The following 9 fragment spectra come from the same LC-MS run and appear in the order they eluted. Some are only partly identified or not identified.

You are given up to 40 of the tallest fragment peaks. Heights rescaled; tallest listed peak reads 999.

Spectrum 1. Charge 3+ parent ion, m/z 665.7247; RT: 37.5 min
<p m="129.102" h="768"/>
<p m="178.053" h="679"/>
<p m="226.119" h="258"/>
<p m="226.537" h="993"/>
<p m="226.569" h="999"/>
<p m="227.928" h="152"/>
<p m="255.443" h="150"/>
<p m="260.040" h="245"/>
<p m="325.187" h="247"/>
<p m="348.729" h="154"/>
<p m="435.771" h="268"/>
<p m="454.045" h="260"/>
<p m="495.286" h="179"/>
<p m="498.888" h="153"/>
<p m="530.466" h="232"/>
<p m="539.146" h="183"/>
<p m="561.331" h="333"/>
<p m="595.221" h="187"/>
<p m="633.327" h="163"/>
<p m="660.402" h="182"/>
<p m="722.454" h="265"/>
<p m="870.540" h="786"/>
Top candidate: KVPQVAVTSTNPLVTQGKK
Confidence in the match: toss-up
Also possible: none found
Assigned peaks:
129.102  y1-H2O
325.187  int(VPQ)
435.771  y8^2+
561.331  y5
660.402  y6
722.454  b7
870.540  y8

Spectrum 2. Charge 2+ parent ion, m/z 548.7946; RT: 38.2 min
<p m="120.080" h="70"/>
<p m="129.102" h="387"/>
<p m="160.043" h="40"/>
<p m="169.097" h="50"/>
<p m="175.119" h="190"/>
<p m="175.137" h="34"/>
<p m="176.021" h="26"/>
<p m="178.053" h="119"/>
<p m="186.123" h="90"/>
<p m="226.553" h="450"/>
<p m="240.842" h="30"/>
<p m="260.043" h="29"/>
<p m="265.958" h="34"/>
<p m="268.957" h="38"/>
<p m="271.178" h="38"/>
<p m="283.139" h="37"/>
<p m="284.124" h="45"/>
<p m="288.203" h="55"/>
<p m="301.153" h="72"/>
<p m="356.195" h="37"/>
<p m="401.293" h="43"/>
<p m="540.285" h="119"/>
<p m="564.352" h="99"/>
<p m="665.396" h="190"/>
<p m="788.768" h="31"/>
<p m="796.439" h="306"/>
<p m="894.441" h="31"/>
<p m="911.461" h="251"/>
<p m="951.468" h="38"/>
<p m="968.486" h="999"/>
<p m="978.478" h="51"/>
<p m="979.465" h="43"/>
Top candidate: KGDMTYILR
Confidence in the match: near certain
Also possible: none found
Precursor mass error: -0.0 ppm | Protein match: DUF3798 domain-containing protein (CBS1_05965, A0ABX5QSL4)
Assigned peaks:
169.097  b2-NH3
175.119  y1
186.123  b2
271.178  y2-NH3
283.139  b3-H2O
284.124  b3-NH3
288.203  y2
301.153  b3
401.293  y3
540.285  precursor-NH3^2+
564.352  y4
665.396  y5
796.439  y6
894.441  y7-NH3
911.461  y7
951.468  y8-NH3
968.486  y8

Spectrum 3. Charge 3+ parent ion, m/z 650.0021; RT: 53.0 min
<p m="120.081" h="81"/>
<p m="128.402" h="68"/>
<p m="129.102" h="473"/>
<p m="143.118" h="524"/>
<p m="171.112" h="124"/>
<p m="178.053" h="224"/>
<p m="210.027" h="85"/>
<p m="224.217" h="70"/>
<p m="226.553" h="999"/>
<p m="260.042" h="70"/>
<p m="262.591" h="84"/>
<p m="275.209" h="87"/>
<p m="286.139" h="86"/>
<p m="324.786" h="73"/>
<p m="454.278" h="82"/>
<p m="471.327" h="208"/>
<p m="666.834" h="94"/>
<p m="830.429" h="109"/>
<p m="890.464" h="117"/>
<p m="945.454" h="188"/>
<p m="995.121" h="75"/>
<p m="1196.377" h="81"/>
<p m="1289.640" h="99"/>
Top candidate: GLDFKVETIDDDEPVKK
Confidence in the match: very likely
Also possible: none found
Precursor mass error: +0.4 ppm
Assigned peaks:
120.081  F immonium
129.102  y1-H2O
143.118  a2
171.112  b2
275.209  y2
286.139  b3
471.327  y4
830.429  y7
890.464  b8
945.454  y8

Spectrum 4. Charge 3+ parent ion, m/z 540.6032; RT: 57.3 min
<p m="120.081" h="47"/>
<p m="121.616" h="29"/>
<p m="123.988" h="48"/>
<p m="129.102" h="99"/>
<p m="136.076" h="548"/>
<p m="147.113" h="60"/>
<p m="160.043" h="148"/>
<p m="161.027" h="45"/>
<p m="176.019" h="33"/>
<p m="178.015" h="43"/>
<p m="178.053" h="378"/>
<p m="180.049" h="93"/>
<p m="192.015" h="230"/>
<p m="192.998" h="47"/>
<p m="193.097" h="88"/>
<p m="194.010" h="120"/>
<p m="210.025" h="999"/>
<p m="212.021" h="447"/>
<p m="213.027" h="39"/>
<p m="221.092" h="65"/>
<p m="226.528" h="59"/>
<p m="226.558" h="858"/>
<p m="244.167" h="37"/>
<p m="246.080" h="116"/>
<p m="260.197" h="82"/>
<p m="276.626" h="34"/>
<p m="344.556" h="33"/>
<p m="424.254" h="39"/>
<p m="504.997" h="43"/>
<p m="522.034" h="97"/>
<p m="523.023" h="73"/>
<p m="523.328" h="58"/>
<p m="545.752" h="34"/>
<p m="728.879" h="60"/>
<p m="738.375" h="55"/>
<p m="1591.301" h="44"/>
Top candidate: YGYEAGIKAYEDLK
Confidence in the match: very likely
Also possible: none found
Precursor mass error: -0.1 ppm | Protein match: BMP family ABC transporter substrate-binding protein (CBS1_08005, A0ABX5QT34)
Assigned peaks:
129.102  y1-H2O
136.076  Y immonium
147.113  y1
193.097  a2
221.092  b2
260.197  y2

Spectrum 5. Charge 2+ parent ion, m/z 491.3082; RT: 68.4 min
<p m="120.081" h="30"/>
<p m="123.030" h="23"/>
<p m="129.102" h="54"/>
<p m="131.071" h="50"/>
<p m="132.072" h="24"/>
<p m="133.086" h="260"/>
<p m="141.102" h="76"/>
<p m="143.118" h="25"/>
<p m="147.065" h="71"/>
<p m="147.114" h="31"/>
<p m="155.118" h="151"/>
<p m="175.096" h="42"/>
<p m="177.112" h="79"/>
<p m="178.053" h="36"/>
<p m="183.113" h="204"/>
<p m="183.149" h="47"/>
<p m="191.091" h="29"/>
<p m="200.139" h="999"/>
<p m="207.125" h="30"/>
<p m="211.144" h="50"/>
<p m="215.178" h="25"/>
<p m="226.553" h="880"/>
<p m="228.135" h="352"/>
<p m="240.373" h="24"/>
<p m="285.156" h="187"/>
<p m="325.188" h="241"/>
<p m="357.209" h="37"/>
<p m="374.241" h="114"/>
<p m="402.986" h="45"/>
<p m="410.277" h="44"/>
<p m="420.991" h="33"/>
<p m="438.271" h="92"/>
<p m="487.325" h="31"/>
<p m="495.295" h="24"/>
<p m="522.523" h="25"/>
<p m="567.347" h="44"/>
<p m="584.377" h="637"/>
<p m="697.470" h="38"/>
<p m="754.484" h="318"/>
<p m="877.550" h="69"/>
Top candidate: NIGIPLNLK
Confidence in the match: near certain
Also possible: none found
Precursor mass error: -0.0 ppm | Protein match: ABC transporter substrate-binding protein (CBS1_04840, A0ABX5QRL8)
Assigned peaks:
129.102  y1-H2O
147.114  y1
183.149  int(IP-CO)
200.139  a2
211.144  int(IP)
228.135  b2
285.156  b3
325.188  int(PLN)
357.209  y3-NH3
374.241  y3
438.271  int(IPLN)
487.325  y4
495.295  b5
567.347  y5-NH3
584.377  y5
697.470  y6
754.484  y7

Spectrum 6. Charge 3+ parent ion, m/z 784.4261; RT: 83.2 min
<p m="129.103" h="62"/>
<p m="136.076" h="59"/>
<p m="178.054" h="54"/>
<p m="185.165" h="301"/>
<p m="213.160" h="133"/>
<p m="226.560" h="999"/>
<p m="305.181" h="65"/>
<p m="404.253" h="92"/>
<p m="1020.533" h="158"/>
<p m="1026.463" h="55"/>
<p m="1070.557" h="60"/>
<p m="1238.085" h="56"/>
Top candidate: IVVNGVLHADDVVC(+57.02)ETLIVTGK
Confidence in the match: toss-up
Also possible: none found
Assigned peaks:
129.103  y1-H2O
185.165  a2
213.160  b2
305.181  y3
404.253  y4
1020.533  y9

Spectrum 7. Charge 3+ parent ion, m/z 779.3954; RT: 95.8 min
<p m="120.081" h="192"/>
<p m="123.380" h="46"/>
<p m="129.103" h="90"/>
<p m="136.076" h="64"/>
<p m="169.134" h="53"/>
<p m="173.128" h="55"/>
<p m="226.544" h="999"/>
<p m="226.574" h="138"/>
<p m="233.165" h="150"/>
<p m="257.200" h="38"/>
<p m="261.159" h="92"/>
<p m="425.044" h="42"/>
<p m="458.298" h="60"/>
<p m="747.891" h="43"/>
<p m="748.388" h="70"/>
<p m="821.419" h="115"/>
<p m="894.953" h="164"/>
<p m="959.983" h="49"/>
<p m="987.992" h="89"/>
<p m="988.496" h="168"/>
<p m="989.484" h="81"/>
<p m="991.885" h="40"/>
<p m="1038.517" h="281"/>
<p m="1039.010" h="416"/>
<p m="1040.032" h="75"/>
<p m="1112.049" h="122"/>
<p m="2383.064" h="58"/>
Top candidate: IFTGEFFNEFVVRVPESYR
Confidence in the match: very likely
Also possible: none found
Precursor mass error: +0.3 ppm
Assigned peaks:
120.081  F immonium
136.076  Y immonium
233.165  a2
261.159  b2
747.891  y12^2+
748.388  y12^2+ 13C
821.419  y13^2+
894.953  y14^2+
987.992  y16^2+
988.496  y16^2+ 13C
1038.517  y17^2+
1039.010  y17^2+ 13C
1112.049  y18^2+

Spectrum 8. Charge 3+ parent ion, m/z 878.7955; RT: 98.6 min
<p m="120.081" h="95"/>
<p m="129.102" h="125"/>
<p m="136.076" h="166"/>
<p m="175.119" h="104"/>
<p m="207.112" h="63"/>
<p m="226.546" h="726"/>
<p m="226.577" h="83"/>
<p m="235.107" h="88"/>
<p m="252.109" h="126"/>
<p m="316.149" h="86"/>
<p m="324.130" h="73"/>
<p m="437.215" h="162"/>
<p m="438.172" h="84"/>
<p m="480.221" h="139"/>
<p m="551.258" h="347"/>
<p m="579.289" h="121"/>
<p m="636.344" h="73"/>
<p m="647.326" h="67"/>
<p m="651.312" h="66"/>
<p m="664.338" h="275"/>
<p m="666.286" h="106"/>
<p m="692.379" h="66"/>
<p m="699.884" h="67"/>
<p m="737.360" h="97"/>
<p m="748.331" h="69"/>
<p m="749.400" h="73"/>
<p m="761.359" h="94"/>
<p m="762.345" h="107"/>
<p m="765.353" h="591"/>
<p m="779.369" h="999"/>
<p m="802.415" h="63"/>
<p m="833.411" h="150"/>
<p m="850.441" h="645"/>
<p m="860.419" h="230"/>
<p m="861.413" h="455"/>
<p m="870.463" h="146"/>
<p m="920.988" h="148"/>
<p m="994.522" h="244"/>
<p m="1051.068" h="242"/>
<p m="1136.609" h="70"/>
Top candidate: YAEGIIFTGWVPLATPDRPEFVR
Confidence in the match: very likely
Also possible: none found
Precursor mass error: +0.2 ppm | Protein match: ABC transporter substrate-binding protein (CBS1_09900, A0ABX5QUR6)
Assigned peaks:
120.081  F immonium
136.076  Y immonium
175.119  y1
207.112  a2
235.107  b2
870.463  y15^2+
920.988  y16^2+
994.522  b18^2+
1051.068  y18^2+

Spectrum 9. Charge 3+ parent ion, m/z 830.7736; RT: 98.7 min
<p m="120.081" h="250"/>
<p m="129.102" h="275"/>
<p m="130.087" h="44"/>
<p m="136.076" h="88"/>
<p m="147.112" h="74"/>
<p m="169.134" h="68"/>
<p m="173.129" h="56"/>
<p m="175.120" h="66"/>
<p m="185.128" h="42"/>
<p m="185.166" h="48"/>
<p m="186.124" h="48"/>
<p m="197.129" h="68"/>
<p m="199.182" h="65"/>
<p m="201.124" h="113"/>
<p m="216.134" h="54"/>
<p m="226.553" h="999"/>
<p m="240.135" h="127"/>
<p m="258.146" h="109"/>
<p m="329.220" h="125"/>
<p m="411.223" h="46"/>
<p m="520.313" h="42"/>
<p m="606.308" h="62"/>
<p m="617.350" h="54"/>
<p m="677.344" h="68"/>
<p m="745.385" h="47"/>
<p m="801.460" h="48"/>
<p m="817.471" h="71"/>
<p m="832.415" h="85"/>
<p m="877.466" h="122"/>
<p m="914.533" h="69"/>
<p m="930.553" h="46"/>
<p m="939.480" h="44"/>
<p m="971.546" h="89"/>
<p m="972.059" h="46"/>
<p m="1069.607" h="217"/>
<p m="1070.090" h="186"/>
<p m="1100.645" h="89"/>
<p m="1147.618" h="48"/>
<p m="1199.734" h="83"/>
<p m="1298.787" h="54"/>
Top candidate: IKQIADDLGVTMSQLSIAWC(+57.02)LK
Confidence in the match: toss-up
Also possible: none found
Assigned peaks:
129.102  y1-H2O
130.087  y1-NH3
147.112  y1
606.308  y4
677.344  y5
877.466  y7

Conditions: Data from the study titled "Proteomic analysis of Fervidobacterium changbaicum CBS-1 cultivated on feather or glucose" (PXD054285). The sample derives from Fervidobacterium changbaicum. Experimental condition: strain: CBS-1; genome: CP026721. Digestion protease: trypsin. The spectra were recorded on Orbitrap Exploris 480.